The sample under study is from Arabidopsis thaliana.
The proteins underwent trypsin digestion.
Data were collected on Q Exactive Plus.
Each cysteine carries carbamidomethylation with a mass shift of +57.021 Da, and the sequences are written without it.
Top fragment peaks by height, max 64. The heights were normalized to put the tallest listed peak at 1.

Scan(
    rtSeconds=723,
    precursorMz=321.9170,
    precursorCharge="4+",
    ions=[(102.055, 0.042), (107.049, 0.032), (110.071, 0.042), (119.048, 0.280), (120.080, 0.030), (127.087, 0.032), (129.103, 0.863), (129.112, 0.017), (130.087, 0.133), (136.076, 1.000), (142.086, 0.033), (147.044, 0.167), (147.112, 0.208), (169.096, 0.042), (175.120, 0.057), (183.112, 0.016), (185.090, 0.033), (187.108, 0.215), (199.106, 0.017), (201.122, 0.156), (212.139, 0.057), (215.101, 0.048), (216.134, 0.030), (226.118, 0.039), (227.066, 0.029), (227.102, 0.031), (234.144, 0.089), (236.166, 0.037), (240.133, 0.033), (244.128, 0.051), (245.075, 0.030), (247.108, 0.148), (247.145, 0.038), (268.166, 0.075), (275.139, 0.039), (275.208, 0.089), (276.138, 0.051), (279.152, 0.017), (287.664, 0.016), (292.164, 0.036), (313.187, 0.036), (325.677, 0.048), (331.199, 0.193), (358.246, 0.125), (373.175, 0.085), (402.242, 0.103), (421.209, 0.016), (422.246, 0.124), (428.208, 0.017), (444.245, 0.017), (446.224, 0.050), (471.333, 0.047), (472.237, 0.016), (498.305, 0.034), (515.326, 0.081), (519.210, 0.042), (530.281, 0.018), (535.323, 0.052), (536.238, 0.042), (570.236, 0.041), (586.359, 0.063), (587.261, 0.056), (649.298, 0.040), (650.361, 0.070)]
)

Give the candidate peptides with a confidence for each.
YKEDVDLM(ox)KK, 99%

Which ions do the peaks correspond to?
{"imm E": 102.055, "y1-H2O": 129.103, "y1-NH3": 130.087, "imm Y": 136.076, "y1": 147.112, "y4-CH4SO²⁺": 236.166, "y4²⁺": 268.166, "b2-NH3": 275.139, "y2": 275.208, "b2": 292.164, "y5²⁺": 325.677, "y3-CH4SO": 358.246, "b3": 421.209, "y3": 422.246, "internal KEDV": 472.237, "b4-NH3": 519.210, "y4": 535.323, "b4": 536.238, "y5-CH4SO": 586.359, "y5": 650.361}